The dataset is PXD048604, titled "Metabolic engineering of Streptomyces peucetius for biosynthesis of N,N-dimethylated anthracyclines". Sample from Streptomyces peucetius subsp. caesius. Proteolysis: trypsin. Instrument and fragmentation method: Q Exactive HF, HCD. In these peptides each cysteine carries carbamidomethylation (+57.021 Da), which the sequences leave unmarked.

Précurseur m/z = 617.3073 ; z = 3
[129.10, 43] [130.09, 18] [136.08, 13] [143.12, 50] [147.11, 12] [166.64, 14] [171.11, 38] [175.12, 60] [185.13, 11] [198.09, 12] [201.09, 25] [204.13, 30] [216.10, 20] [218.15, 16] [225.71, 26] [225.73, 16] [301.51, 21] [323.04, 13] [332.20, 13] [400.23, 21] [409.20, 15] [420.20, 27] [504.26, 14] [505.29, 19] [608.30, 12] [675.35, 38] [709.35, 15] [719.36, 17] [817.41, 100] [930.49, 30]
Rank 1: VAENSPAGGHLPTGTEQGK (confidence 90%)
PTMs: none
Formula: C77H124N24O29
Calculated mass: 1848.8966 Da
Precursor mass error: +1.9 ppm
Intensity explained: 54%
Cleavages seen: 7 of 18
From protein: NAD-glutamate dehydrogenase (OGH68_13615, A0ABY6I991)
Organism: Streptomyces peucetius
Measured neutral mass: 1848.900 Da
Peak identities: {"129.10": "y1-18", "130.09": "y1-17", "143.12": "a2", "147.11": "y1", "171.11": "b2", "201.09": "int(AE)", "204.13": "y2", "332.20": "y3", "409.20": "y8^2", "675.35": "y14^2", "817.41": "y8", "930.49": "y9"}